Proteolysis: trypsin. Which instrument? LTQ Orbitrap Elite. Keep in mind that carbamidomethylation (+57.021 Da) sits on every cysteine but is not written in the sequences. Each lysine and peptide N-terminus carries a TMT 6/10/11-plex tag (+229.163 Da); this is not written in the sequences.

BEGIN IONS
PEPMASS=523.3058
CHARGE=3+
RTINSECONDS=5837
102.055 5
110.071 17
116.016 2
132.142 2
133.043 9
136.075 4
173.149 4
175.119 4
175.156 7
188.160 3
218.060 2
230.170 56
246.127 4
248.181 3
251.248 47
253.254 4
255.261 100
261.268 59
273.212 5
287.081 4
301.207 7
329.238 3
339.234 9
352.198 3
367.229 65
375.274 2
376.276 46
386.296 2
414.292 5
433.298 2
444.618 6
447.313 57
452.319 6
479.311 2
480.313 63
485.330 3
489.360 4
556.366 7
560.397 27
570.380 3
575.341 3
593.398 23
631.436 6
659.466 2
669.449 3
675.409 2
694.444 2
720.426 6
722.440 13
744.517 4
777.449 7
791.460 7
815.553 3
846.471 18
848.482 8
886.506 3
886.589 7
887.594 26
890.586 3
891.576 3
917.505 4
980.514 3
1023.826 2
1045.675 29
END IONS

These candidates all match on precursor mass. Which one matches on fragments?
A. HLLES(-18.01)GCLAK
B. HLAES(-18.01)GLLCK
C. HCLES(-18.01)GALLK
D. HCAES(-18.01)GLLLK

A, peptide HLLES(-18.01)GCLAK. The matched b and y ions number 12 for A, 3 for B, 3 for C and 3 for D.

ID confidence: 0.90
Peak annotations:
imm E: 102.055
imm H: 110.071
imm C(cam): 133.043
internal GC: 218.060
whole tag: 230.170
internal S(-18.01)GC: 287.081
a1: 339.234
b1: 367.229
y1: 376.276
y2: 447.313
a2: 452.319
b2: 480.313
y3: 560.397
b3: 593.398
a4: 694.444
y4: 720.426
b4: 722.440
y5: 777.449
b5: 791.460
y6: 846.471
b6: 848.482